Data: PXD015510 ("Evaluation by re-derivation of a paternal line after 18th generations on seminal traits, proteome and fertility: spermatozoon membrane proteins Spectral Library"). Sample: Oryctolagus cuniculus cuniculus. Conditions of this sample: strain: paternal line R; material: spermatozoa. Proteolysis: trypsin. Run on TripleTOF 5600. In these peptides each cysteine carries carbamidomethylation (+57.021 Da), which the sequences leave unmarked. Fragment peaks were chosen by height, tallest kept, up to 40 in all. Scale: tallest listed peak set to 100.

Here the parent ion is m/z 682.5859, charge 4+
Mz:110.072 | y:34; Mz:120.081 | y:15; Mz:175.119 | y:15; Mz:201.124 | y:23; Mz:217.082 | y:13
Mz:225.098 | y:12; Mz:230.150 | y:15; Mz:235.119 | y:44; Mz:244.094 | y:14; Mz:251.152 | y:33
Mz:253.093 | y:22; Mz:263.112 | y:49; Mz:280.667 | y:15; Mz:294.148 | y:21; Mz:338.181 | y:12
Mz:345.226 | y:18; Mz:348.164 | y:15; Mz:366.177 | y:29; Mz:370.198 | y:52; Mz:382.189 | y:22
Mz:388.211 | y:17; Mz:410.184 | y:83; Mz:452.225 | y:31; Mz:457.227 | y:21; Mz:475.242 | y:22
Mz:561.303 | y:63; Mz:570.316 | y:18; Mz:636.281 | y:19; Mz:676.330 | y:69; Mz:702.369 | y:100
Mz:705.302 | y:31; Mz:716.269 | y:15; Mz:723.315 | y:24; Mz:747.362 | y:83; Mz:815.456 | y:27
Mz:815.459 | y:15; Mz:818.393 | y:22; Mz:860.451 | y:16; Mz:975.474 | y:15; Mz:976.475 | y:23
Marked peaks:
702.369  b6
370.198  b3-H2O
110.072  imm(H)
251.152  b2
452.225  internal-HSIN
366.177  internal-HDI
815.456  b7
475.242  b4
294.148  y2
457.227  b4-H2O
570.316  b5-H2O
388.211  b3
230.150  y2-CH4SO
120.081  imm(F)
244.094  internal-EGG
338.181  internal-LHS
Likeliest peptide: HLHSINLLSSEGGGYEHDINFLM[+15.9949]K
Confidence: 90%
Theoretical neutral mass: 2726.3122 Da | Intensity explained: 39% | Cleavages seen: 6 of 23 | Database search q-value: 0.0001 | Organism: Oryctolagus cuniculus | Precursor neutral mass: 2726.314 Da